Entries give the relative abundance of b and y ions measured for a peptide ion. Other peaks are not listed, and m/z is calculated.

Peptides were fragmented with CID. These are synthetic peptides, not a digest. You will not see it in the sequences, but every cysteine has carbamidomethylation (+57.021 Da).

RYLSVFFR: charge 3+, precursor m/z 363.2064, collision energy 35
161.597 5 y2++
175.119 17 y1
217.132 25 b3++
235.132 687 y3++
260.648 82 b4++
284.666 224 y4++
320.172 59 b2
322.187 215 y2
328.182 70 y5++
383.716 146 b6++
384.724 28 y6++
433.256 64 b3
457.250 6 b7++
466.255 6 y7++
469.256 999 y3
520.288 244 b4
568.324 72 y4
619.356 338 b5
655.356 9 y5
766.425 4 b6
768.440 1 y6

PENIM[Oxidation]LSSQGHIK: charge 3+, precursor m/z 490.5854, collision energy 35
147.113 44 y1
199.132 88 y3++
227.103 108 b2
227.642 40 y4++
260.197 143 y2
335.188 186 y6++
341.146 67 b3
378.704 322 y7++
397.256 89 y3
435.246 308 y8++
454.230 741 b4
454.277 741 y4
508.763 84 y9++
565.305 120 y10++
582.336 304 y5
601.265 999 b5
605.780 635 b11++
622.327 553 y11++
662.322 331 b12++
669.368 954 y6
686.848 255 y12++
714.349 325 b6
756.400 545 y7
801.381 52 b7
869.484 247 y8
888.413 16 b8
1016.472 4 b9
1016.519 4 y9
1073.493 6 b10
1210.552 9 b11

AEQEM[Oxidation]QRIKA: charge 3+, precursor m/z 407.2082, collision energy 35
166.121 1 y3++
201.087 184 b2
218.150 6 y2
244.171 2 y4++
308.200 10 y5++
329.146 105 b3
331.234 13 y3
381.718 64 y6++
445.195 5 b7++
446.239 150 y7++
458.188 6 b4
501.737 264 b8++
510.269 999 y8++
565.785 53 b9++
574.790 84 y9++
605.224 2 b5
615.394 2 y5
762.429 1 y6
889.383 1 b7
891.472 1 y7
1002.467 1 b8

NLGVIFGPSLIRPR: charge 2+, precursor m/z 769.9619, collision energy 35
228.134 239 b2
272.172 323 y2
285.156 592 b3
384.224 511 b4
419.767 79 y7++
428.273 82 y3
448.277 194 y8++
497.308 105 b5
521.811 402 y9++
541.357 96 y4
578.353 537 y10++
634.380 82 b12++
644.377 78 b6
654.441 124 y5
656.398 639 y12++
701.398 60 b7
712.940 538 y13++
741.473 298 y6
798.451 20 b8
838.526 522 y7
885.483 52 b9
895.547 877 y8
998.567 33 b10
1042.616 999 y9
1111.651 48 b11
1155.700 564 y10
1254.768 58 y11
1267.752 489 b12
1311.790 130 y12
1364.805 93 b13

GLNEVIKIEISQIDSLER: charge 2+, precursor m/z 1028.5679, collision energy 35
304.162 14 y2
414.198 42 b4
417.246 23 y3
498.790 15 b9++
504.278 279 y4
513.267 122 b5
530.785 9 y9++
555.332 11 b10++
595.307 7 y10++
619.305 142 y5
626.351 138 b6
715.896 64 y12++
719.419 20 b13++
732.389 110 y6
754.446 40 b7
772.438 81 y13++
776.933 17 b14++
820.449 2 b15++
821.972 40 y14++
860.447 178 y7
867.530 491 b8
876.991 15 b16++
886.494 36 y15++
941.512 48 b17++
943.515 83 y16++
947.479 513 y8
996.572 886 b9
1000.057 176 y17++
1060.563 374 y9
1109.656 187 b10
1189.606 999 y10
1196.688 96 b11
1302.690 921 y11
1324.747 72 b12
1430.785 709 y12
1437.831 107 b13
1543.869 350 y13
1552.858 346 b14
1639.890 12 b15
1642.937 57 y14
1752.974 16 b16
1771.980 4 y15
1882.017 94 b17

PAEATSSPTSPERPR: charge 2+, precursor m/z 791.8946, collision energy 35
272.172 180 y2
298.140 92 b3
369.177 78 b4
428.273 290 y3
470.225 66 b5
470.254 66 y8++
513.770 48 y9++
557.257 81 b6
557.286 81 y10++
557.315 81 y4
643.328 999 y12++
644.289 122 b7
654.368 119 y5
656.312 13 b13++
707.850 74 y13++
741.341 99 b8
741.400 99 y6
743.368 180 y14++
842.389 37 b9
842.448 37 y7
929.421 29 b10
939.501 224 y8
1026.474 84 b11
1026.533 84 y9
1113.565 54 y10
1155.516 128 b12
1214.612 60 y11
1285.650 24 y12
1311.618 196 b13
1408.670 13 b14
1414.692 10 y13
1485.729 2 y14

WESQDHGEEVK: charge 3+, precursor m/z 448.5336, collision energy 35
147.113 32 y1
188.116 5 y3++
246.181 364 y2
281.148 2 y5++
316.129 132 b2
349.677 71 y6++
375.224 23 y3
392.156 16 b6++
403.161 7 b3
407.190 21 y7++
420.667 3 b7++
471.220 32 y8++
485.188 15 b8++
504.266 7 y4
514.736 999 y9++
531.220 3 b4
549.710 163 b9++
561.288 98 y5
579.257 344 y10++
599.244 45 b10++
646.247 8 b5
698.347 8 y6
783.306 45 b6
813.374 7 y7
969.370 3 b8
1098.412 1 b9

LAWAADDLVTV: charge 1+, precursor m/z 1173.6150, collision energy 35
371.208 7 b3
442.245 13 b4
513.282 20 b5
546.313 1 y5
628.309 38 b6
661.340 2 y6
732.377 15 y7
743.336 81 b7
803.415 11 y8
856.420 300 b8
955.488 999 b9
989.494 38 y9
1056.536 316 b10
1060.531 3 y10

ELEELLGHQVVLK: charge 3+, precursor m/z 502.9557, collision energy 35
147.113 6 y1
180.136 1 y3++
243.134 10 b2
260.197 25 y2
293.700 4 y5++
359.265 55 y3
362.229 57 y6++
372.177 36 b3
390.740 895 y7++
447.282 999 y8++
458.334 19 y4
461.237 4 b8++
503.824 3 y9++
525.267 6 b9++
568.345 454 y10++
586.392 39 y5
624.335 105 b11++
632.867 406 y11++
680.877 11 b12++
689.409 6 y12++
723.451 6 y6
727.387 3 b6
780.473 48 y7
784.409 1 b7
893.557 2 y8
921.468 1 b8
1247.663 1 b11

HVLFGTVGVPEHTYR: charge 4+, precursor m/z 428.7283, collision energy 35
175.119 6 y1
220.119 1 y3++
235.782 1 y5+++
237.135 26 b2
249.147 3 b4++
268.133 17 y6+++
277.658 4 b5++
288.648 60 y4++
301.156 7 y7+++
320.163 3 y8+++
328.182 38 b6++
338.182 17 y2
350.219 30 b3
353.186 113 y9+++
377.716 128 b7++
386.868 24 y10+++
401.696 652 y6++
406.227 26 b8++
439.230 75 y3
451.230 66 y7++
454.898 3 y12+++
455.761 30 b9++
479.741 999 y8++
492.593 7 y13+++
497.287 34 b4
504.287 1 b10++
525.616 2 y14+++
529.275 130 y9++
554.309 47 b5
568.809 2 b11++
576.289 42 y4
579.799 3 y10++
608.309 2 y11++
637.338 39 b12++
655.356 62 b6
705.331 10 y5
738.386 1 y13++
754.425 1 b7
769.394 1 b14++
802.384 60 y6
811.446 3 b8
901.453 1 y7
958.474 3 y8
1007.567 1 b10
1057.542 1 y9

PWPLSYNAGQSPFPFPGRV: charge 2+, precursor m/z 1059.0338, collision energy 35
331.209 4 y3
381.192 6 b3
428.262 164 y4
494.276 25 b4
502.272 1 y9++
566.301 2 y10++
575.330 24 y5
581.308 12 b5
630.330 5 y12++
672.383 211 y6
687.352 10 y13++
744.372 15 b6
812.399 20 y15++
819.451 18 y7
858.414 41 b7
916.504 172 y8
917.468 999 y17++
929.452 52 b8
986.473 24 b9
1000.494 76 b18++
1003.536 181 y9
1010.507 88 y18++
1114.532 50 b10
1131.595 28 y10
1188.616 132 y11
1201.564 41 b11
1259.653 73 y12
1298.616 6 b12
1373.696 96 y13
1445.685 56 b13
1536.759 64 y14
1542.738 3 b14
1623.791 71 y15
1689.806 78 b15
1736.875 12 y16
1786.859 2 b16
1833.928 112 y17
1843.880 3 b17

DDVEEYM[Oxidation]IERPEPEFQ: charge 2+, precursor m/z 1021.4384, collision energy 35
294.145 21 y2
330.130 3 b3
423.187 1 y3
459.172 8 b4
520.240 356 y4
588.215 21 b5
646.303 4 y10++
648.774 4 b10++
649.283 4 y5
697.301 2 b11++
727.835 4 y11++
746.336 667 y6
751.278 35 b6
792.356 7 y12++
810.348 3 b13++
856.877 29 y13++
874.870 23 b14++
898.313 76 b7
902.437 417 y7
906.411 17 y14++
948.404 304 b15++
963.925 47 y15++
1011.398 50 b8
1031.479 128 y8
1140.440 235 b9
1144.563 99 y9
1291.599 88 y10
1296.541 999 b10
1393.594 9 b11
1454.662 63 y11
1522.637 459 b12
1583.705 27 y12
1619.689 4 b13
1712.747 3 y13
1748.732 68 b14
1895.800 28 b15

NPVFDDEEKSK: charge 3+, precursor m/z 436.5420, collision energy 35
147.113 3 y1
181.624 3 y3++
212.103 24 b2
234.145 9 y2
310.666 9 y5++
311.171 42 b3
362.240 7 y3
425.693 999 y7++
458.240 4 b4
491.282 14 y4
499.227 143 y8++
537.741 1 b9++
548.761 125 y9++
573.267 19 b5
581.257 8 b10++
597.288 149 y10++
620.325 3 y5
688.294 10 b6
735.352 4 y6
817.336 5 b7
850.379 4 y7
946.379 1 b8
997.447 2 y8
1074.474 1 b9
1096.516 1 y9